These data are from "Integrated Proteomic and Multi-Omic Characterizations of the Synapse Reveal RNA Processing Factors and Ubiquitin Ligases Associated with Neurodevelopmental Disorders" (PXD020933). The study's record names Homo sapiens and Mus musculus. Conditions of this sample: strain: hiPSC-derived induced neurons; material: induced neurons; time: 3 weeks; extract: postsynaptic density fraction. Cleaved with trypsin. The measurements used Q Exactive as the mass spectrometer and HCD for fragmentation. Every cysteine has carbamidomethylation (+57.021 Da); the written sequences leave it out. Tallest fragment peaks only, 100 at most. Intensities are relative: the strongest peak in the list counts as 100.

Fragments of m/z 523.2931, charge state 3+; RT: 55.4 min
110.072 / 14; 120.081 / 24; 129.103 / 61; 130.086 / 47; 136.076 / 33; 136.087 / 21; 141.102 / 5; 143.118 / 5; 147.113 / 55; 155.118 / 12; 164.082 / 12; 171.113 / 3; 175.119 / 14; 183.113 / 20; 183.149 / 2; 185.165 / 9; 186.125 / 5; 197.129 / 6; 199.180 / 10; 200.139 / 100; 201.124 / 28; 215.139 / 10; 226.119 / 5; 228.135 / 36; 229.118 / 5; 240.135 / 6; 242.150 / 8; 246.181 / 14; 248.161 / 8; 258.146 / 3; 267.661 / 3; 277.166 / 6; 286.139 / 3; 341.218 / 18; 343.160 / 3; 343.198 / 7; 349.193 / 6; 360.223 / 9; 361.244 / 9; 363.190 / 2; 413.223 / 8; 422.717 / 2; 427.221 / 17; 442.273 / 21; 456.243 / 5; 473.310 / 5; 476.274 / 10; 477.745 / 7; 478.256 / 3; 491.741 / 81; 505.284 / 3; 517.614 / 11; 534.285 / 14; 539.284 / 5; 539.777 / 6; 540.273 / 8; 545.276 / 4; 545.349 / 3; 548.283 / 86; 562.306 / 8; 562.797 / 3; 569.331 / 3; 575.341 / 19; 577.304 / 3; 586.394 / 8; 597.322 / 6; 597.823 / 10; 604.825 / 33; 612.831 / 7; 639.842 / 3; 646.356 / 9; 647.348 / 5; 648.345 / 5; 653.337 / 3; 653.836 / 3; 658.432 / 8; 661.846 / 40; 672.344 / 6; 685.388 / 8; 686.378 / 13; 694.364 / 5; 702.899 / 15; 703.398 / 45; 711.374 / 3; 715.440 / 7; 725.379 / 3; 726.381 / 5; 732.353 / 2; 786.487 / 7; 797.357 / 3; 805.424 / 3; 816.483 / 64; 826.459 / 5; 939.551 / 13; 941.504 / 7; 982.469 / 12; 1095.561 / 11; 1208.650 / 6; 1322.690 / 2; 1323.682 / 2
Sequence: (+26.02)-HLREYQELLNVK [toss-up, 45%]
Observed mass: 1566.857 Da
Annotated peaks: 147.113 [y1], 246.181 [y2], 360.223 [y3], 473.310 [y4], 586.394 [y5], 715.440 [y6], 646.356 [y10(2+)], 702.899 [y11(2+)], 164.082 [b1], 277.166 [b2], 562.306 [b4], 725.379 [b5], 363.190 [b5(2+)], 427.221 [b6(2+)], 982.469 [b7], 491.741 [b7(2+)], 1095.561 [b8], 548.283 [b8(2+)], 1208.650 [b9], 604.825 [b9(2+)], 1322.690 [b10], 661.846 [b10(2+)], 711.374 [b11(2+)], 129.103 [y1-H2O], 130.086 [y1-NH3], 343.198 [y3-NH3], 826.459 [y7-NH3], 545.276 [b4-NH3], 539.284 [b8-H2O(2+)], 539.777 [b8-NH3(2+)], 653.337 [b10-NH3(2+)], 136.087 [a1], 517.614 [parent-NH3(3+)], 200.139 [int(LN-CO)], 228.135 [int(LN)], 341.218 [int(LLN)], 110.072 [immonium H], 136.076 [immonium Y], 653.836 [b10-NH3(2+) iso1], 1323.682 [b10 iso1]